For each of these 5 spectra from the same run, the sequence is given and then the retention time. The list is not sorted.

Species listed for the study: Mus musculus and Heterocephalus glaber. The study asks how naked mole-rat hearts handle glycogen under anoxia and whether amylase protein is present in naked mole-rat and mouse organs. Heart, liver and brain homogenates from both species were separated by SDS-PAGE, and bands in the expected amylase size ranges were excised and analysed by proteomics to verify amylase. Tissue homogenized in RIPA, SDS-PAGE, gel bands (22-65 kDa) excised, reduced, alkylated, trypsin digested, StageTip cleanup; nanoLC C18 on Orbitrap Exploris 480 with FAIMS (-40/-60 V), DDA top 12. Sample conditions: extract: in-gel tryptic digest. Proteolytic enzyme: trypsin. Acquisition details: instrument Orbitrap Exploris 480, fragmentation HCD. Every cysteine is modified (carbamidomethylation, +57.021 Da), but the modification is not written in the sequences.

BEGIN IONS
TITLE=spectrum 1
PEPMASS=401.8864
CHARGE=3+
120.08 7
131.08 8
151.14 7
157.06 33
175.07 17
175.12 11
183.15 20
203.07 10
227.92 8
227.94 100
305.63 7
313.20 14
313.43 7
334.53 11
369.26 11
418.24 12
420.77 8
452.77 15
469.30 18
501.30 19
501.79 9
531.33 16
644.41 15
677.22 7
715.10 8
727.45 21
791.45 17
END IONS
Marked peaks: a2 at 175.07, y1 at 175.12, b2 at 203.07, y8^3 at 334.53, y3 at 418.24, y7-CH4SO^2 at 420.77, y7^2 at 452.77, y8-CH4SO^2 at 469.30, y8^2 at 501.30, y4 at 531.33, y5 at 644.41, y6-CH4SO at 727.45, y6 at 791.45
Plausible peptides: {"SDPIM[Oxidation]LLKDR": "99%"}
Elution time: 37.6 minutes

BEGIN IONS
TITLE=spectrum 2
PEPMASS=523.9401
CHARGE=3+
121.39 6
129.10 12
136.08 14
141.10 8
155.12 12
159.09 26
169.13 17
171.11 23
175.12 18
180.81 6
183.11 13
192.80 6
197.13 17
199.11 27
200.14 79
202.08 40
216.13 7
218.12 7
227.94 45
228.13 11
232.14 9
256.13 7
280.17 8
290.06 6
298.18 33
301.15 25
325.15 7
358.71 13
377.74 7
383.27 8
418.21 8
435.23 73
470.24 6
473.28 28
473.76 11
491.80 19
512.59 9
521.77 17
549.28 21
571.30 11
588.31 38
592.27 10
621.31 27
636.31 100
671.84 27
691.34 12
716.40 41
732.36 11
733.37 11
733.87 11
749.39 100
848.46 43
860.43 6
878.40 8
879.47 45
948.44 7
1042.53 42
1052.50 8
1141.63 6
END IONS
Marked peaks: imm(Y) at 136.08, y1 at 175.12, a2 at 200.14, b2 at 228.13, y2 at 232.14, internal-SNV at 301.15, y6^2 at 358.71, y8^2 at 521.77, y9^2 at 571.30, y5 at 588.31, y11^2 at 671.84, b6 at 691.34, y6 at 716.40, y7 at 879.47, y8 at 1042.53
Plausible peptides: {"NISNVYYKDQLGR": "99%"}
Elution time: 30.5 minutes

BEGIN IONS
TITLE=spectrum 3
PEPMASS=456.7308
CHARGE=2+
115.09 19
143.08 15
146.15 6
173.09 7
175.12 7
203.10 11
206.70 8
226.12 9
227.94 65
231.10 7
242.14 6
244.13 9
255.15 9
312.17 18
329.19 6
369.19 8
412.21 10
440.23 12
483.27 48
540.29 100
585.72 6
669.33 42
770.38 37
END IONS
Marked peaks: a2 at 115.09, b2 at 143.08, internal-AT at 173.09, y1 at 175.12, internal-TE-CO at 203.10, b3-H2O at 226.12, internal-TE at 231.10, y5^2 at 242.14, b3 at 244.13, y2-NH3 at 255.15, y3-NH3 at 312.17, y3 at 329.19, y4-NH3 at 369.19, y9-H2O^2 at 412.21, y5 at 483.27, y6 at 540.29, y7 at 669.33, y8 at 770.38
Plausible peptides: {"AATEGPGGPR": "99%"}
Elution time: 10.1 minutes

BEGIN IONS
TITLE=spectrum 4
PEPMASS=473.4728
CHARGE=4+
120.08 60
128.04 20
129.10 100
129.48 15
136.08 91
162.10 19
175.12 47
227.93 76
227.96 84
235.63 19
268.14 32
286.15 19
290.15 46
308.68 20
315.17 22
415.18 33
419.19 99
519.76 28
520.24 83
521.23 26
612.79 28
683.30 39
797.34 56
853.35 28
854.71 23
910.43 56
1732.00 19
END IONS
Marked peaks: imm(F) at 120.08, imm(Y) at 136.08, y1 at 175.12, b2-H2O at 268.14, b2 at 286.15, y2 at 290.15, b3-H2O at 415.18, y3 at 419.19, y8^2 at 519.76, y4 at 520.24, y10^2 at 612.79, y5 at 683.30, y6 at 797.34, b7 at 853.35, y7 at 910.43
Plausible peptides: {"ERM[Oxidation]FSGEKINYTEDR": "99%"}
Elution time: 23.3 minutes

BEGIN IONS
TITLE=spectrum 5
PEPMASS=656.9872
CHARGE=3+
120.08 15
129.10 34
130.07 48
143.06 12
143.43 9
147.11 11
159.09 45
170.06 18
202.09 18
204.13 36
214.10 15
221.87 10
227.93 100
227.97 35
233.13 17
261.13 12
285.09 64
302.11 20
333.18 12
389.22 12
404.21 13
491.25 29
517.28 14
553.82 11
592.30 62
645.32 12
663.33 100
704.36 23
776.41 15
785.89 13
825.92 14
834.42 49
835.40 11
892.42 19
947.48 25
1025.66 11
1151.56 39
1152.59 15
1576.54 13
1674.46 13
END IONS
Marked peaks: imm(F) at 120.08, y1-H2O at 129.10, y1 at 147.11, imm(W) at 159.09, y2 at 204.13, internal-PY-CO at 233.13, internal-PY at 261.13, b2 at 302.11, y3 at 333.18, internal-PYK at 389.22, y4 at 404.21, y5 at 491.25, internal-PYKQ at 517.28, y6 at 592.30, y7-H2O at 645.32, y7 at 663.33, y14^2 at 704.36, y8 at 776.41, y15^2 at 785.89, y16-NH3^2 at 825.92, y16^2 at 834.42, y10 at 947.48, y12 at 1151.56
Plausible peptides: {"WDPYKQGFGNIATSAEGK": "99%"}
Elution time: 40.3 minutes